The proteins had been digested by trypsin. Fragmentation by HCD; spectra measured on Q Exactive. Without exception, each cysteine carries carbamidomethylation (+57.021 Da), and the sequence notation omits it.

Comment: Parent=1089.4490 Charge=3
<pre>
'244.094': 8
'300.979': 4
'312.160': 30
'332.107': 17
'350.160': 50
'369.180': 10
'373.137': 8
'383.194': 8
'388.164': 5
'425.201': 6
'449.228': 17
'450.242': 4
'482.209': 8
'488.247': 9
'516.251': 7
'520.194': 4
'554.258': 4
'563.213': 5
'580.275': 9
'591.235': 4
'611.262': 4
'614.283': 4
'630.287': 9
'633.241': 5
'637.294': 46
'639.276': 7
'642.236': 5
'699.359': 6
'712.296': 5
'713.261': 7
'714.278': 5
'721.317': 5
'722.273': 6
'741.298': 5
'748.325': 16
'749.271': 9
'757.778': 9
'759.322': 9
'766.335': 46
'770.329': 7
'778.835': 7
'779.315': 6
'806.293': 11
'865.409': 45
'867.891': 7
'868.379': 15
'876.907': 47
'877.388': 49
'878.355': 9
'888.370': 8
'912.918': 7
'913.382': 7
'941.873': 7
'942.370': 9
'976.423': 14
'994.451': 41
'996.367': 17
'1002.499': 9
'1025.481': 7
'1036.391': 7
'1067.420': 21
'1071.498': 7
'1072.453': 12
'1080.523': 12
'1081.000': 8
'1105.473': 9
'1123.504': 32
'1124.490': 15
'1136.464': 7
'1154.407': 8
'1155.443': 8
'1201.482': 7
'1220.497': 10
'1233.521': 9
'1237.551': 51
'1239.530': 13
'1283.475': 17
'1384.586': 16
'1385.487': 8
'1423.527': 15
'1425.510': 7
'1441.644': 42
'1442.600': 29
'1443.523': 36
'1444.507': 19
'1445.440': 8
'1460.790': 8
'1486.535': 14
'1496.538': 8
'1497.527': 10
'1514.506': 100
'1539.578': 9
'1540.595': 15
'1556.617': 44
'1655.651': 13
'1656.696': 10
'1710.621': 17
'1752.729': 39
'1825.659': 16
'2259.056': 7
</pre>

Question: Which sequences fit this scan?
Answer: GNCFCYGHASECAPVDGFNEEVEGMVHGH [99%]

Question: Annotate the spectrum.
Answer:
244.094 internal-NE
312.160 internal-PVD
332.107 b3
350.160 y3
369.180 internal-PVDG
373.137 internal-NEE
383.194 internal-APVD
425.201 internal-GMVH
449.228 y4
516.251 internal-PVDGF
580.275 y5
633.241 b11-H2O^2
637.294 y6
642.236 b11^2
712.296 y13-H2O^2
713.261 b12-H2O^2
721.317 y13^2
748.325 y7-H2O
749.271 b13-NH3^2
757.778 b13^2
766.335 y7
770.329 y14-NH3^2
778.835 y14^2
806.293 b14^2
865.409 y8
867.891 y16-H2O^2
868.379 y16-NH3^2
876.907 y16^2
941.873 b17^2
942.370 b17^2 13C
976.423 y9-H2O
994.451 y9
996.367 b8
1105.473 y10-H2O
1123.504 y10
1154.407 b10
1201.482 b21^2
1220.497 y11-NH3
1237.551 y11
1283.475 b11
1384.586 y12
1425.510 b12-H2O
1441.644 y13
1443.523 b12
1486.535 a13
1496.538 b13-H2O
1497.527 b13-NH3
1514.506 b13
1539.578 y27-NH3^2
1556.617 y14
1710.621 b15
1825.659 b16

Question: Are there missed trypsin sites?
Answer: No site was missed.

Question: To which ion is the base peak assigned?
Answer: That's b13 at m/z 1514.506, in other words the first 13 residues (GNCFCYGHASECA), charge 1+.

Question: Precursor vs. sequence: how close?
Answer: Calculation gives m/z 1089.4322, hence an error of +15.5 ppm.

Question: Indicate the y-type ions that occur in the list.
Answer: y3, y4, y5, y6, y7, y8, y9, y10, y11, y12, y13, y14 and y16.